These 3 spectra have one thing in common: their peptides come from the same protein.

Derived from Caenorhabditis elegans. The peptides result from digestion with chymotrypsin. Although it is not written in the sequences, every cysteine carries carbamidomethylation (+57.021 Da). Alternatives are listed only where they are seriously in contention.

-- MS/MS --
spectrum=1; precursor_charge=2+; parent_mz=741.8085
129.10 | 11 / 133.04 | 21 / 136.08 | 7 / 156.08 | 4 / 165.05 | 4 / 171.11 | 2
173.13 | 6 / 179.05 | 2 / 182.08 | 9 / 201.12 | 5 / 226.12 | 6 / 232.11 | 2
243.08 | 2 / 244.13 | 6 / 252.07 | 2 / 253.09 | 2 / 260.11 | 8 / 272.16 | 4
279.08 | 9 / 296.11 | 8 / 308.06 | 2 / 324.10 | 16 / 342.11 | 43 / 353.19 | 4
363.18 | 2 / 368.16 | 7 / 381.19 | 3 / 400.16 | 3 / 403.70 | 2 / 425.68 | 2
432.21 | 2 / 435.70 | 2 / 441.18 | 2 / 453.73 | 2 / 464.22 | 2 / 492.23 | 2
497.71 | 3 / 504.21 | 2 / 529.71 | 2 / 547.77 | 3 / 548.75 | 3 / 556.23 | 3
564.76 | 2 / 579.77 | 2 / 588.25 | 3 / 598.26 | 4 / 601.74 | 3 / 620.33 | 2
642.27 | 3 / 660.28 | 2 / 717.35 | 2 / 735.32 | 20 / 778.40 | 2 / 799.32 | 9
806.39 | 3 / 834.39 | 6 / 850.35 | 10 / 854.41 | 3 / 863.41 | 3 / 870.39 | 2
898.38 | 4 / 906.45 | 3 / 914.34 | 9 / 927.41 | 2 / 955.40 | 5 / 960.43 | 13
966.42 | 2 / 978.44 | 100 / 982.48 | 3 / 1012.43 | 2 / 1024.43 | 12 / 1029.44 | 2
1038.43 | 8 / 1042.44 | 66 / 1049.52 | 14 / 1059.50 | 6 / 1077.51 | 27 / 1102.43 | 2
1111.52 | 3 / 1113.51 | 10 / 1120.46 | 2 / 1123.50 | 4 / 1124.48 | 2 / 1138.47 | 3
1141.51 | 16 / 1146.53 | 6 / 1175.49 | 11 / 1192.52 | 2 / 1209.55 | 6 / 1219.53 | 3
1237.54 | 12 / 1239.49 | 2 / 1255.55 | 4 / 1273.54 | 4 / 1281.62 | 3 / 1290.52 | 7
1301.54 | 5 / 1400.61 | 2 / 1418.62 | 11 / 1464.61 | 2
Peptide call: KDHM[Oxidation]RDAGDVCY
ID confidence: very high
Fragment annotation: 182.08: y1 +Y | 342.11: y2 +C | 441.18: y3 +V | 955.40: y8 | 1102.43: y9 +M[Oxidation] | 1239.49: y10 +H | 244.13: b2 +KD | 381.19: b3 +H | 870.39: b7 | 435.70: b7++ | 927.41: b8 +G | 1042.44: b9 +D | 1141.51: b10 +V | 1301.54: b11 +C | 324.10: y2-H2O | 1038.43: y9-CH4SO | 1175.49: y10-CH4SO | 1290.52: y11-CH4SO | 226.12: b2-H2O | 363.18: b3-H2O | 620.33: b5-CH4SO | 806.39: b7-CH4SO | 863.41: b8-CH4SO | 978.44: b9-CH4SO | 1024.43: b9-H2O | 1077.51: b10-CH4SO | 1123.50: b10-H2O | 1124.48: b10-NH3 | 1237.54: b11-CH4SO | 642.27: b11-H2O++ | 353.19: a3 | 1113.51: a10 | 1273.54: a11 | 556.23: internal DHM[Oxidation]R | 133.04: imm(C(cam)) | 136.08: imm(Y)

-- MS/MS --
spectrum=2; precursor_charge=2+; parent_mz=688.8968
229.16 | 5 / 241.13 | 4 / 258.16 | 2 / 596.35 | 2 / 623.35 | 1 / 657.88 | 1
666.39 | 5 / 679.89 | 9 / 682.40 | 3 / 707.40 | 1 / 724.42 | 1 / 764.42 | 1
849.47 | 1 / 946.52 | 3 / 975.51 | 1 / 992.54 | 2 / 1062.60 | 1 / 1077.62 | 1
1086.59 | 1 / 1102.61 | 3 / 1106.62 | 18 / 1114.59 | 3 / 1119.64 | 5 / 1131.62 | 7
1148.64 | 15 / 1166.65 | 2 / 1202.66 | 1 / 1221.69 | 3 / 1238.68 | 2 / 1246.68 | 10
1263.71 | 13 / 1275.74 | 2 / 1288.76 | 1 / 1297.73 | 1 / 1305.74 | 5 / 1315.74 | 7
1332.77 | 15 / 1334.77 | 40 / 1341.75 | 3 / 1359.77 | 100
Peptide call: TRGVGPRGPGGRPL
ID confidence: very high
Fragment annotation: 229.16: y2 +PL | 596.35: y6 | 1119.64: y12 | 1275.74: y13 +R | 258.16: b2 +TR | 724.42: b7 | 992.54: b11 | 1148.64: b12 +R | 623.35: b13++ +P | 946.52: y10-NH3 | 1102.61: y12-NH3 | 241.13: b2-NH3 | 707.40: b7-NH3 | 764.42: b8-NH3 | 975.51: b11-NH3 | 1131.62: b12-NH3 | 679.89: prec-H2O++

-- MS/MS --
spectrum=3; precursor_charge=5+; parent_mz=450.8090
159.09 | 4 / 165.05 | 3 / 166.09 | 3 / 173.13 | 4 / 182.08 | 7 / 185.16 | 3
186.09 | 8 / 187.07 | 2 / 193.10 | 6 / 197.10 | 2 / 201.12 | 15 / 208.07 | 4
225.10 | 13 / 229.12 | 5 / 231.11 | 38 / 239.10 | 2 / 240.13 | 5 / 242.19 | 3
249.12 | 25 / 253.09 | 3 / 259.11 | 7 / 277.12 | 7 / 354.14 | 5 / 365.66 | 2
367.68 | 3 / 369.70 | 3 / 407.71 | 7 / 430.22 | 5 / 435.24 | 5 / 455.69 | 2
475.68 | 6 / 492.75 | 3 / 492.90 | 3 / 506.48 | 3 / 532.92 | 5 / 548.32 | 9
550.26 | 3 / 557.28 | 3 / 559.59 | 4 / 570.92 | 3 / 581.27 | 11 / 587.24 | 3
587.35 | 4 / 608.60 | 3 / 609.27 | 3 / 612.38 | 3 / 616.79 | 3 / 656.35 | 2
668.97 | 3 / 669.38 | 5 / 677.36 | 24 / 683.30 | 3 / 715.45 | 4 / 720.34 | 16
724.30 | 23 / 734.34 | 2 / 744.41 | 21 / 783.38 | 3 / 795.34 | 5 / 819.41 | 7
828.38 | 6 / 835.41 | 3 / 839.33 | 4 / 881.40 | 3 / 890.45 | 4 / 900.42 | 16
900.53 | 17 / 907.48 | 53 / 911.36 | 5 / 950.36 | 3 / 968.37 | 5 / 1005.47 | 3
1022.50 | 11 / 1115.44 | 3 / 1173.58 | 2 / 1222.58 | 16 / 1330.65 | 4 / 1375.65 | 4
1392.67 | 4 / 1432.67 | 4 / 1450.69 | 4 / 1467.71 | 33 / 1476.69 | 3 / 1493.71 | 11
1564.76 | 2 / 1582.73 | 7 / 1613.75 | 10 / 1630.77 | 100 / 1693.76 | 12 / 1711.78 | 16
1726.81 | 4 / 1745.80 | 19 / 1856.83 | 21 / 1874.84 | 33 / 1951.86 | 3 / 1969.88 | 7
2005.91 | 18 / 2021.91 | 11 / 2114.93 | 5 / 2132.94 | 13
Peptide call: VEFEDHRDAEDAVRARDGY
ID confidence: very high
Fragment annotation: 182.08: y1 +Y | 239.10: y2 +G | 581.27: y5 +ARD | 907.48: y8 +AVR | 1022.50: y9 +D | 1222.58: y11 +AE | 1493.71: y13 +RD | 1630.77: y14 +H | 1745.80: y15 +D | 1874.84: y16 +E | 2021.91: y17 +F | 229.12: b2 +VE | 720.34: y6-NH3 | 819.41: y7-NH3 | 890.45: y8-NH3 | 1005.47: y9-NH3 | 1476.69: y13-NH3 | 1613.75: y14-NH3 | 1856.83: y16-H2O | 2132.94: y18-H2O | 201.12: a2 | 187.07: internal DA | 225.10: internal DH-CO | 249.12: internal EF-CO | 253.09: internal DH | 259.11: internal EF-H2O | 277.12: internal EF

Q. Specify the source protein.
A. Probable splicing factor, arginine/serine-rich 3 (rsp-3, Q9NEW6).

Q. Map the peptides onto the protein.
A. VEFEDHRDAEDAVRARDGY (51-69), TRGVGPRGPGGRPL (81-94), KDHMRDAGDVCY (140-151).

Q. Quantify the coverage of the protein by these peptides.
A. Coverage 17% (45/258 residues).